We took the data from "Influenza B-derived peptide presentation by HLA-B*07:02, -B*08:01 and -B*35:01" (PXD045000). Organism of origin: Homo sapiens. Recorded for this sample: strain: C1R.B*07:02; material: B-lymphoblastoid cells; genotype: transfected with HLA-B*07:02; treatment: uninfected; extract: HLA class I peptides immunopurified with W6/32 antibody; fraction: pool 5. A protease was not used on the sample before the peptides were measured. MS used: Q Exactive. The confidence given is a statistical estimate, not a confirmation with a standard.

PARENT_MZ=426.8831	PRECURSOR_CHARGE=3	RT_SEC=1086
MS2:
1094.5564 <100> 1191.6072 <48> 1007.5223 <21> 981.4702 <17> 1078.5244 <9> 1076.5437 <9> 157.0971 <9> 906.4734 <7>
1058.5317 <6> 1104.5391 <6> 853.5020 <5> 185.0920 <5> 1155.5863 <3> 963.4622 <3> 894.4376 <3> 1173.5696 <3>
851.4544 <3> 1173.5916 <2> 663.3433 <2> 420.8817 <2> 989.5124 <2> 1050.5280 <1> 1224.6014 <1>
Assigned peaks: 1094.5564 y11; 1191.6072 y12; 1007.5223 y10; 1076.5437 y11-H2O; 157.0971 a2; 906.4734 y9; 185.0920 b2; 1173.5916 y12-H2O; 663.3433 y7; 420.8817 parent-H2O^3; 989.5124 y10-H2O
Plausible peptides:
1. SPSTSRSGGSSRL - 90%
Modifications: none
Calculated mass: 1277.6324 Da
Precursor mass error: -3.8 ppm
Bonds covered: 5 of 12
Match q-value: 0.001
Protein's organism: Homo sapiens
Residues the ladder does not order: S5-R6, S7-L13